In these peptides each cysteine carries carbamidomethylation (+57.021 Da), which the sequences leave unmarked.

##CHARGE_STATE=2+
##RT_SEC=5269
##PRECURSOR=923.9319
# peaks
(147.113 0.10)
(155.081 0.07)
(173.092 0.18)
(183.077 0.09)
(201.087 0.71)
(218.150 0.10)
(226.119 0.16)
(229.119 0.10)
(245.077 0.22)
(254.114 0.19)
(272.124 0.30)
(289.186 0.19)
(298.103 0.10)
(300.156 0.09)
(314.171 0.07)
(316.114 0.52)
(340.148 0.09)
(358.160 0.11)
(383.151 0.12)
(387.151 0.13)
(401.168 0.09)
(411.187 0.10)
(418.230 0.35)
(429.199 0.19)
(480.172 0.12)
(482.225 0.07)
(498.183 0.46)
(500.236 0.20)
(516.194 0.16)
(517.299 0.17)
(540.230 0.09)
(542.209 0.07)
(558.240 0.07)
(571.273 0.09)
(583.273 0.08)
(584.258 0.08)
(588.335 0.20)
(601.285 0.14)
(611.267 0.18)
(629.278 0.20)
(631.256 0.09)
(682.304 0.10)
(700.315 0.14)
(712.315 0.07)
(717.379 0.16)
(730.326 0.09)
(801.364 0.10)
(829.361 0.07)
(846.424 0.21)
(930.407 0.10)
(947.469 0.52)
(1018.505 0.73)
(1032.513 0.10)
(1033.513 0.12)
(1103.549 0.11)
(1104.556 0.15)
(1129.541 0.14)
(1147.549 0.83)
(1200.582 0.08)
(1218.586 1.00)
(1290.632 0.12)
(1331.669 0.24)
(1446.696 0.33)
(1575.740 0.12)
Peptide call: EAAEDLAEATEEAVEAAK
Confidence: 0.99
Alternative assignments: nothing close
Molecular formula: C76H123N19O34; Precursor error: +0.7 ppm; Measured neutral mass: 1845.849 Da
Matched peaks:
y1 147.113
a2 173.092
b2-H2O 183.077
b2 201.087
y2 218.150
int. DL 229.119
int. ED 245.077
b3-H2O 254.114
b3 272.124
y3 289.186
int. AED-H2O 298.103
int. DLA 300.156
int. LAE 314.171
int. AED 316.114
int. EDL-H2O 340.148
int. EDL 358.160
int. AAED 387.151
b4 401.168
y4 418.230
int. AEDL 429.199
b5-H2O 498.183
b5 516.194
y5 517.299
y6 588.335
y12-NH3 2+ 601.285
b6-H2O 611.267
b6 629.278
b7-H2O 682.304
b7 700.315
y7 717.379
a8 801.364
b8 829.361
y8 846.424
y9 947.469
y10 1018.505
y11-H2O 1129.541
y11 1147.549
y12-H2O 1200.582
y12 1218.586
y13 1331.669
y14 1446.696
y15 1575.740

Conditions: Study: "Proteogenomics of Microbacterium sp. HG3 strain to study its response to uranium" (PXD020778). Sample source (organism): Microbacterium sp. Recorded for this sample: strain: HG3. Digested with trypsin. The mass spectrometer was Q Exactive HF.